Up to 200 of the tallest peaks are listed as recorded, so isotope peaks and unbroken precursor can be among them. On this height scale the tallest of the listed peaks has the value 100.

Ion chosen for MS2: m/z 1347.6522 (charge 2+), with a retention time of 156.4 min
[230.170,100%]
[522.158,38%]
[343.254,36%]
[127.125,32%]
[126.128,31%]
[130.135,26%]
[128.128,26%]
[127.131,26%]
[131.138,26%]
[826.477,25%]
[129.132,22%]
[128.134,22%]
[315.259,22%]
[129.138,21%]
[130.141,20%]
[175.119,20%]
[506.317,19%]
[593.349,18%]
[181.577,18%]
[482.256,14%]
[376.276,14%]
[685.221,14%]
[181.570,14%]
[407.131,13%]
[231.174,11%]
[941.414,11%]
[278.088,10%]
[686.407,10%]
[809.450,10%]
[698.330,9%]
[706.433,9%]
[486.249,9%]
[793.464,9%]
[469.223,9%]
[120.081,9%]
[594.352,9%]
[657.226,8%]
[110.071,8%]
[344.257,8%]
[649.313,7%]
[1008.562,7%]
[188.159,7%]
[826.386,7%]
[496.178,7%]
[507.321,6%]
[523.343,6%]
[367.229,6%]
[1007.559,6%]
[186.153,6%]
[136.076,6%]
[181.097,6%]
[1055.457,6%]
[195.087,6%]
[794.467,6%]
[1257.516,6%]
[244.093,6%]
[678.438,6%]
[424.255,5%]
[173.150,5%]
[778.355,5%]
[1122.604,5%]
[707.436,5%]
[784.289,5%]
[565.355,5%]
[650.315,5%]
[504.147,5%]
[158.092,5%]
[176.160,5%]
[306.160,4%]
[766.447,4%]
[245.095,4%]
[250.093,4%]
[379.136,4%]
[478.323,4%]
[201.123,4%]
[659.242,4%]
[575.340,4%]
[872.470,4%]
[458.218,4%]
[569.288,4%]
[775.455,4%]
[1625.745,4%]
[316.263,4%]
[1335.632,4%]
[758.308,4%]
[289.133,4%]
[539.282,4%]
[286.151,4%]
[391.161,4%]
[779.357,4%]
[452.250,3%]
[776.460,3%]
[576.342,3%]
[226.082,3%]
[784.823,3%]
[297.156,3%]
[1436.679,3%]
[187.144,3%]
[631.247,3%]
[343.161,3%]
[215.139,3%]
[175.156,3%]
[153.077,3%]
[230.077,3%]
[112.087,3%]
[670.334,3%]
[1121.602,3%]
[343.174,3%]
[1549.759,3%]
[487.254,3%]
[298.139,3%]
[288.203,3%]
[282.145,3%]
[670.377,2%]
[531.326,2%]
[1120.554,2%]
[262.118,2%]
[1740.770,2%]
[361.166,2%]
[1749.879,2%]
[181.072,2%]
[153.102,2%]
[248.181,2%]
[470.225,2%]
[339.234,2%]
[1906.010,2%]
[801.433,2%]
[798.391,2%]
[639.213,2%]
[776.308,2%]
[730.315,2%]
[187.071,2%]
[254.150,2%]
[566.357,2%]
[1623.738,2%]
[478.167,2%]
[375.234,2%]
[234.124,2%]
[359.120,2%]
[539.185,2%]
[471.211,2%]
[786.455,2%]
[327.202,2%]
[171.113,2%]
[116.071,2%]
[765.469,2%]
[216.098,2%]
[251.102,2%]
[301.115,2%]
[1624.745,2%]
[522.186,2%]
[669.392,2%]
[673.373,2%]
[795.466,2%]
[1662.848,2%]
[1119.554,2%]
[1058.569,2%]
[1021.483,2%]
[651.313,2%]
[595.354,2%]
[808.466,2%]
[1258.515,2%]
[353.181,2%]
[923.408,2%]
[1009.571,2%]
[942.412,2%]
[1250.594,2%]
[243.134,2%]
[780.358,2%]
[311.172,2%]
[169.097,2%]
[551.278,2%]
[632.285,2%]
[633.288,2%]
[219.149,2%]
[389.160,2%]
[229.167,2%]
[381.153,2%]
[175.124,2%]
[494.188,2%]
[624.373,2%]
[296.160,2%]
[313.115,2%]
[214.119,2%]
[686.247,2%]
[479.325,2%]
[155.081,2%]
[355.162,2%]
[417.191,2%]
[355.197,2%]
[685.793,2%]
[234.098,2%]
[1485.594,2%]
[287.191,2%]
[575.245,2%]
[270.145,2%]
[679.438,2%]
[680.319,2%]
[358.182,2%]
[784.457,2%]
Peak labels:
cleaved tag	230.170
b1	343.254
reporter ion	127.125
reporter ion	126.128
reporter ion	130.135
reporter ion	128.128
reporter ion	127.131
reporter ion	131.138
reporter ion	129.132
reporter ion	128.134
a1	315.259
reporter ion	129.138
reporter ion	130.141
y1	175.119
b2	506.317
b3	593.349
cleaved tag 13C	231.174
b4	706.433
y4-CH4SO	486.249
b5	793.464
immonium F	120.081
b3 13C	594.352
b1 13C	344.257
y5-CH4SO	649.313
b7 13C	1008.562
b2 13C	507.321
b7	1007.559
immonium Y	136.076
b5 13C	794.467
a4	678.438
y12-H2O(2+)	778.355
b4 13C	707.436
a3	565.355
y5-CH4SO 13C	650.315
y1-NH3	158.092
y2	306.160
a2	478.323
b3-H2O	575.340
b5-H2O	775.455
y13-CH4SO 13C2	1625.745
a1 13C	316.263
y2-NH3	289.133
FNE internal	391.161
b5-H2O 13C	776.460
NEV internal	343.161
immonium R-NH3	112.087
b8	1121.602
y4-CH4SO 13C	487.254
y9-CH4SO 13C	1120.554
a3 13C	566.357
y13-CH4SO	1623.738
a5	765.469
y13-CH4SO 13C	1624.745
b5 13C2	795.466
y9-CH4SO	1119.554
y5-CH4SO 13C2	651.313
b3 13C2	595.354
b7 13C2	1009.571
a2 13C	479.325
a4 13C	679.438
Sequences that fit:
- (tmt)-LYSLSVDNFNEVLEEYPM(ox)MR, probability 0.90
Modifications: a TMT 6/10/11-plex tag on the N-terminus and oxidation on M18 | Calculated monoisotopic mass: 2693.2920 Da | Error: -0.8 ppm | Cleavages seen: 9 of 19 | Neutral mass: 2693.290 Da

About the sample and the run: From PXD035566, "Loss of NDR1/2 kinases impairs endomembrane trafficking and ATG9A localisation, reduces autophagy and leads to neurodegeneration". The sample is from Mus musculus. Sample conditions: strain: C57BL/6J background; material: hippocampus; time: postnatal day 20; extract: total proteome (phospho-enrichment flow-through), high-pH reversed-phase fraction; tmt mix: 5 control and 5 Ndr1/2 double knockout hippocampi; fraction: high-pH fraction 4. The digestion used trypsin. Fragmentation: HCD; instrument: Orbitrap Eclipse.